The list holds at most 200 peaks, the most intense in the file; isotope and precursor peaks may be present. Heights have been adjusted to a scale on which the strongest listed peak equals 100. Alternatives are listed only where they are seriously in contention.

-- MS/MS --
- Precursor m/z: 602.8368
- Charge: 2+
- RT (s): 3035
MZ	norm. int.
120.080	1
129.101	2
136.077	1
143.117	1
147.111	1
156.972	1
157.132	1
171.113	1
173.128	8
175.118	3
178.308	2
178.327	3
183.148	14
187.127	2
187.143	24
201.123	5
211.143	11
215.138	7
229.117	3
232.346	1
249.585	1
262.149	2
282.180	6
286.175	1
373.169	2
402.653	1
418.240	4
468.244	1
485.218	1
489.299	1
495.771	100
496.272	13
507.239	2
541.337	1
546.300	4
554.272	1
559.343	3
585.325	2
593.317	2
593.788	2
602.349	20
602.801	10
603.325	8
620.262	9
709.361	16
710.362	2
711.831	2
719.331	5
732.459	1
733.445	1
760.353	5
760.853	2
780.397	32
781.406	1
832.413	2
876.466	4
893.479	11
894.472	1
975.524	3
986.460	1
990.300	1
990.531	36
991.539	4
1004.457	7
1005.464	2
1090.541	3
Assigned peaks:
- y1+ +R, 175.12
- y2+ +S, 262.15
- y4+ +GV, 418.24
- y5+ +Q, 546.30
- y6+ +Y, 709.36
- y7+ +A, 780.40
- y8+ +L, 893.48
- y9+ +P, 990.53
- y9++, 495.77
- b2+ +TL, 215.14
- a2+, 187.14
- LP-CO internal, 183.15
- LP internal, 211.14
- PLA internal, 282.18
- Imm-Y, 136.08
- y9++ iso1, 496.27
- y6+ iso1, 710.36
- y7+ iso1, 781.41
- y9+ iso1, 991.54
Proposed peptides:
1. TLPLAYQGVSR, 99%
PTMs: none; Chemical formula: C54H89N15O16; Monoisotopic mass: 1203.6612 Da; Matched intensity: 67%; Backbone bonds with an ion: 8 of 10; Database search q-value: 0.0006; Observed mass: 1203.659 Da; Peptide ends: one end was not made by the enzyme; Residues whose order the peaks leave open: T1-L2, G8-V9

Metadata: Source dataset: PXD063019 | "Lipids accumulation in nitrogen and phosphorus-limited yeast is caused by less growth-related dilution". Species listed for the study: Yarrowia lipolytica and Rhodotorula toruloides. Sample conditions: strain: IFO0880; material: cells; method: label-free data-dependent acquisition, Orbitrap Fusion Lumos. Proteins were proteolysed with trypsin. MS2 fragmentation method: HCD.